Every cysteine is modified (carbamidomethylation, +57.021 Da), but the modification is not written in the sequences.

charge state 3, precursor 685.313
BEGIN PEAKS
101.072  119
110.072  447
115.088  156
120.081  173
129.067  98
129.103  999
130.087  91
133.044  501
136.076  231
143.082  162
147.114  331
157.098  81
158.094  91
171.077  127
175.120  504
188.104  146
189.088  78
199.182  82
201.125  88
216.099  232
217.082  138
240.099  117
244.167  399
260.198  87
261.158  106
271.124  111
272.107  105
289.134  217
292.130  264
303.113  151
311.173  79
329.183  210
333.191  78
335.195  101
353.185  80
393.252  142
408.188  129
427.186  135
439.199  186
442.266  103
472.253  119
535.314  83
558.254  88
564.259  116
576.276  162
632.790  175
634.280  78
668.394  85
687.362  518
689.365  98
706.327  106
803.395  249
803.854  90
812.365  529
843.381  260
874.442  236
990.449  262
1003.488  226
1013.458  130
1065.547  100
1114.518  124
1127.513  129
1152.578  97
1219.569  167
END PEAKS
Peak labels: 110.07 -> H immonium, 115.09 -> a2, 120.08 -> F immonium, 133.04 -> C(cam) immonium, 143.08 -> b2, 158.09 -> y1-NH3, 175.12 -> y1, 303.11 -> b3, 564.26 -> y8²⁺, 632.79 -> y9²⁺, 634.28 -> int(PFDHH), 706.33 -> y5, 803.85 -> y12-NH3²⁺, 812.37 -> y12²⁺, 843.38 -> y6, 990.45 -> y7, 1127.51 -> y8
Proposed sequence: AACKPFDHHFHECIER
ID confidence: 99%
Modified residues: only the fixed ones; Calculated mass: 2052.9047 Da; Explained intensity: 33%; Cleavages seen: 9 of 15; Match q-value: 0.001; Source protein: Cytochrome b-c1 complex subunit 6, mitochondrial (QCR6, A0A1D8PJT8); Protein positions: 77-92; Specificity: one end was not made by the enzyme

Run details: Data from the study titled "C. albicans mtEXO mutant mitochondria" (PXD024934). Sampled organism(s): Candida albicans. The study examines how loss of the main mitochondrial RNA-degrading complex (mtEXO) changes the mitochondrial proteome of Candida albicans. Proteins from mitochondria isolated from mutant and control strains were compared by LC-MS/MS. Conditions of this sample: material: isolated mitochondria; extract: FASP trypsin digest. Proteins were proteolysed with trypsin. Acquisition: HCD on LTQ Orbitrap Elite.